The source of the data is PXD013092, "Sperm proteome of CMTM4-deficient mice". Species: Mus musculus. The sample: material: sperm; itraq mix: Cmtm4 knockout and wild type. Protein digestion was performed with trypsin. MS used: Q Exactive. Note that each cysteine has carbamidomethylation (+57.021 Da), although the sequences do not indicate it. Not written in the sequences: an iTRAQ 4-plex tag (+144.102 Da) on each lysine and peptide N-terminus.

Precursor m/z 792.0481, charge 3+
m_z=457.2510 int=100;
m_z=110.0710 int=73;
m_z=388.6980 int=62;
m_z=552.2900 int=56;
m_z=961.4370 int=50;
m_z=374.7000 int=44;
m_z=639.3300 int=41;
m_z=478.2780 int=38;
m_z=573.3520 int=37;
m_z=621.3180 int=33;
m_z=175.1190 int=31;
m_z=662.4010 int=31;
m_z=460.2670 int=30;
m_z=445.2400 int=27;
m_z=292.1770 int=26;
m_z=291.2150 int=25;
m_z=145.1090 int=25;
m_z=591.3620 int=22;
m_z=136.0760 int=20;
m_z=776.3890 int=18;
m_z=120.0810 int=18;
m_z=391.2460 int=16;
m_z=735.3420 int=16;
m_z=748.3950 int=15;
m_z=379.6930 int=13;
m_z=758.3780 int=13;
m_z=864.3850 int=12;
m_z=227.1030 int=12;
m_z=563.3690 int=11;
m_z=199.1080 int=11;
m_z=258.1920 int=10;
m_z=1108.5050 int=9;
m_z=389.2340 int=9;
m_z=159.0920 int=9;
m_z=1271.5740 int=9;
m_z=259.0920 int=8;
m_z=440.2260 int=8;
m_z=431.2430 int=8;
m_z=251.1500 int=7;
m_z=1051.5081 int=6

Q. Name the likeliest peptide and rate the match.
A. IMYSHLVDYFPEYDGPQR [almost certain]

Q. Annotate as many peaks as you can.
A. 110.0710 imm. H; 120.0810 imm. F; 136.0760 imm. Y; 145.1090 whole tag; 175.1190 y1+; 199.1080 int PE-CO; 227.1030 int PE; 251.1500 int HL; 258.1920 b1+; 379.6930 b5-H2O++; 388.6980 b5++; 389.2340 b2+; 440.2260 y4-NH3+; 445.2400 b6++; 457.2510 y4+; 621.3180 b4-H2O+; 639.3300 b4+; 735.3420 y6+; 748.3950 a5+; 758.3780 b5-H2O+; 776.3890 b5+; 864.3850 y7+; 961.4370 y8+; 1108.5050 y9+; 1271.5740 y10+

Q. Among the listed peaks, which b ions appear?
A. b1, b2, b4, b5 and b6.

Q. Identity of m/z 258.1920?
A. That peak, m/z 258.1920, is b1+: the first residue (I), charge 1+.

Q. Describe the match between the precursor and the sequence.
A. Compared with the calculated m/z (792.0480), the error amounts to +0.1 ppm.

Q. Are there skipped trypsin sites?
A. Zero.